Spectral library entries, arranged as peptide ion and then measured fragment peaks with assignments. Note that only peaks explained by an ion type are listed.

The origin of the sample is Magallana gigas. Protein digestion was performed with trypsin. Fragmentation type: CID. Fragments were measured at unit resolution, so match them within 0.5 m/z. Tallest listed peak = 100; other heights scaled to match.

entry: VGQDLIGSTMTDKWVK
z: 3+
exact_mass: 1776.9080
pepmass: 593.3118
mz_array: [840.0, 831.4, 811.7, 802.9, 747.5, 690.2, 633.6, 626.3, 577.0, 541.6, 513.3, 400.2, 285.1]
intensity_array: [100, 13, 95, 30, 69, 45, 80, 8, 80, 44, 8, 6, 4]
label: ["y15^2+", "y15-17^2+ or y15-18^2+", "y14^2+", "y14-17^2+ or y14-18^2+", "y13^2+", "y12^2+", "y11^2+", "b6", "y10^2+", "y14^3+", "b5", "b4", "b3"]
Posterior probability: 99%

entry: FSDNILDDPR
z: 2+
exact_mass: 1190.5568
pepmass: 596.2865
mz_array: [957.5, 921.4, 920.3, 902.3, 842.4, 805.4, 728.4, 690.5, 673.4, 615.4, 577.2, 560.3, 559.2, 502.4, 387.3, 272.2]
intensity_array: [7, 6, 97, 9, 6, 12, 10, 11, 5, 46, 38, 22, 7, 13, 8, 100]
label: ["y8", "b8 isotope", "b8", "b8-18", "y7", "b7", "y6", "b6", "b6-17", "y5", "b5", "b5-17", "b5-18", "y4", "y3", "y2"]
Posterior probability: 99%

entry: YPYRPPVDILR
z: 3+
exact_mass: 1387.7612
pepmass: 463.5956
mz_array: [809.7, 613.5, 580.4, 565.0, 516.6, 495.0, 483.5, 409.4, 401.5, 288.4, 261.1, 233.2]
intensity_array: [3, 99, 2, 100, 7, 3, 7, 87, 3, 4, 6, 5]
label: ["y7", "y10^2+", "b4", "y9^2+", "y4", "b8^2+", "y8^2+", "y10^3+", "y3", "y2", "b2", "a2"]
Posterior probability: 99%

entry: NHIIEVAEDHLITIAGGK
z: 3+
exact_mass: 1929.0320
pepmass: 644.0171
mz_array: [1021.5, 840.3, 783.7, 777.5, 772.6, 760.5, 727.0, 717.9, 662.7, 660.4, 659.5, 627.4, 612.8, 606.4, 579.8, 546.5, 513.0, 455.4, 365.2, 348.2, 347.2, 332.3, 252.2, 235.2]
intensity_array: [3, 84, 100, 4, 9, 5, 10, 8, 13, 5, 12, 32, 7, 19, 9, 9, 11, 10, 12, 6, 5, 3, 16, 14]
label: ["b9", "y16^2+", "y15^2+", "b7", "y8", "b7-17", "y14^2+", "y14-18^2+", "y13^2+", "y7 isotope", "y7", "b11-18^2+", "y12^2+", "y17^3+", "b10^2+", "y6", "y10^2+", "y9^2+", "b3", "b3-17", "b3-18", "y4", "b2", "b2-17"]
Posterior probability: 99%